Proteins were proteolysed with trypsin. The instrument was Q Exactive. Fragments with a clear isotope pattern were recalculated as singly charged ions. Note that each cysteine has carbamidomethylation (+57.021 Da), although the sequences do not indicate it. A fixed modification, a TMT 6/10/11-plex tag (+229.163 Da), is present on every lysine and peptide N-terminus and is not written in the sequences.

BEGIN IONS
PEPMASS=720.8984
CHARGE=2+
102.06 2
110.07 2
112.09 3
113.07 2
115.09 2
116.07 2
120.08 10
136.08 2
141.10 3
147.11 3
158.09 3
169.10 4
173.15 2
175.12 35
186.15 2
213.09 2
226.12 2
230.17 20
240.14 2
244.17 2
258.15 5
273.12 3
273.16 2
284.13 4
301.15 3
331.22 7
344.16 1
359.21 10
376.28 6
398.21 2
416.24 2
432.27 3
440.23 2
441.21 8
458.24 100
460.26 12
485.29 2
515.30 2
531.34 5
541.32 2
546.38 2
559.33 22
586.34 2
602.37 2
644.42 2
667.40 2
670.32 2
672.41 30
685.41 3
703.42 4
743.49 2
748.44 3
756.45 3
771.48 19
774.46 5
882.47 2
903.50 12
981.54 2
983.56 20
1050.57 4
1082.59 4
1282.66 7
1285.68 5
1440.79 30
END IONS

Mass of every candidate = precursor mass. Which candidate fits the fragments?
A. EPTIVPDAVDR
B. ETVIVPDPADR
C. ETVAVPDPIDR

Final answer: B, ETVIVPDPADR. For the b and y ions, the match counts are 4 for A, 12 for B and 7 for C.

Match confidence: 0.99
Matched peaks: y4+ at 458.24, y1+ at 175.12, b4+ at 672.41, precursor+ at 1440.79, b3+ at 559.33, cleaved tag at 230.17, b7+ at 983.56, b5+ at 771.48, b2+ at 460.26, b1+ at 359.21, y4-NH3+ at 441.21, a1+ at 331.22, a3+ at 531.34, internal PA at 169.10, internal DPA at 284.13, y10+ at 1082.59, y1-NH3+ at 158.09, internal PA-CO at 141.10, imm. R-NH3 at 112.09, a2+ at 432.27, y2-NH3+ at 273.12, y4-H2O+ at 440.23, y6+ at 670.32, y8+ at 882.47, imm. E at 102.06, b3-H2O+ at 541.32, a4+ at 644.42, internal PD at 213.09, a5+ at 743.49, y9+ at 981.54, y3-NH3+ at 344.16